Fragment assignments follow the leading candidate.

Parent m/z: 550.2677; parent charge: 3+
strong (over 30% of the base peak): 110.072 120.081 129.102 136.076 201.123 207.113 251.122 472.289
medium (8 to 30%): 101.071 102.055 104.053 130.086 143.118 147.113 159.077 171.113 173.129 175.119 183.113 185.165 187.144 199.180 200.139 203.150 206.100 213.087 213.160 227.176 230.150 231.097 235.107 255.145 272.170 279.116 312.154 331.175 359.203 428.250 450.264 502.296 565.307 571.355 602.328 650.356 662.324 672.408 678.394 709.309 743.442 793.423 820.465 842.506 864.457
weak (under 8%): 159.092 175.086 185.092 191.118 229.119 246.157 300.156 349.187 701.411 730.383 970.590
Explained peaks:
y1 147.113
y2 349.187
y6 709.309
b2 235.107
y1-H2O 129.102
y1-NH3 130.086
y2-H2O 331.175
a2 207.113
immonium Y 136.076
immonium W 159.092
Possible peptides:
1) YAASSYLALSASDW[+15.9949]K (confidence 40%)

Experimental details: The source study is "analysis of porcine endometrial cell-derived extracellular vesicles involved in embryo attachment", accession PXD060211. Species: Sus scrofa domesticus. The study asks how hormone treatment of primary porcine endometrial cells changes the protein cargo of their secreted extracellular vesicles and their effect on embryo attachment. Vesicles from untreated cells and from cells treated with diestrus-like estradiol plus progesterone were compared by proteomics, with three biological replicates per group. Conditions of this sample: strain: primary endometrial cells; material: extracellular vesicles from cell culture medium; medium: DMEM without fetal bovine serum. Peptides were produced with trypsin as the protease. The instrument in this experiment was Q Exactive.